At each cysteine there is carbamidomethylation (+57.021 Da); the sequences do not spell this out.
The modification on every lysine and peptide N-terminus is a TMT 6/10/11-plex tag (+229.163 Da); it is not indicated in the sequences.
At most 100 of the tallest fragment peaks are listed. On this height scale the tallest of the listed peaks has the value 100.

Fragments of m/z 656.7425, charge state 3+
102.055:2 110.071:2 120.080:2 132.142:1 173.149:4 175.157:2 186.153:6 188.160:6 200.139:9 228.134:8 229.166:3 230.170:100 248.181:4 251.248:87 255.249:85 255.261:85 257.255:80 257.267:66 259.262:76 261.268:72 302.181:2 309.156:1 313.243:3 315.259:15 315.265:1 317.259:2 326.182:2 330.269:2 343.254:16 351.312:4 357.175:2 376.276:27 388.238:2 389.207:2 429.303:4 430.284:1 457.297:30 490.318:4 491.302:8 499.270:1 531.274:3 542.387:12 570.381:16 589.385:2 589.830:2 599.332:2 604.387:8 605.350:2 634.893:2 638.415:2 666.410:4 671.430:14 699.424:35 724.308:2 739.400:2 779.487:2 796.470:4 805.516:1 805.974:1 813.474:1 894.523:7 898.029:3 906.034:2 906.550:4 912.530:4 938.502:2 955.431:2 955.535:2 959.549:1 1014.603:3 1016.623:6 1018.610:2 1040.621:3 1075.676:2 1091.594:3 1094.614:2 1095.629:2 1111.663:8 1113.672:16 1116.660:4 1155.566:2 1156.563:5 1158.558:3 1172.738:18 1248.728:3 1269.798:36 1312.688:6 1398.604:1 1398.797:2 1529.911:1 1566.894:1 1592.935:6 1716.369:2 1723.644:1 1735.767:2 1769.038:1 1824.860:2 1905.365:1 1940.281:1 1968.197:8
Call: LNLEPPNKIDK
Est. probability: 0.99
Next best: n/a
Modified residues: only the fixed ones | Molecular formula: C81[13C]12H157N18[15N]3O24 | Calculated monoisotopic mass: 1967.2024 Da | Mass error: +1.7 ppm | Explained intensity: 33% | Bond coverage: 8 of 10 | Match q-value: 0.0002 | Protein match: NADH dehydrogenase (Ubiquinone) 1 alpha subcomplex subunit 10 (MGAL_10B001464, A0A8B6EMD6) | Protein positions: 306-316
Peak assignments: imm(E) = 102.055; intact tag = 230.170; PPN internal = 309.156; a1 = 315.259; b1 = 343.254; NLE internal = 357.175; y1 = 376.276; a2 = 429.303; b2 = 457.297; y2 = 491.302; a3 = 542.387; b3 = 570.381; y3 = 604.387; PPNK internal = 666.410; a4 = 671.430; b4 = 699.424; b5 = 796.470; PPNKID internal = 894.523; y6 = 1172.738; y7 = 1269.798; b10 = 1592.935; prec = 1968.197

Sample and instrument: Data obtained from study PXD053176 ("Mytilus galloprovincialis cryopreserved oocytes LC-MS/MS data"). Material from Mytilus galloprovincialis was analysed. The sample: material: oocytes; multiplexed conditions: seawater control, DMSO 1.5 M, ethylene glycol 1.5 M, each cryoprotectant with flash freezing or monitored slow freezing; fraction: 6. Digestion enzyme: trypsin. Measured on LTQ Orbitrap Elite.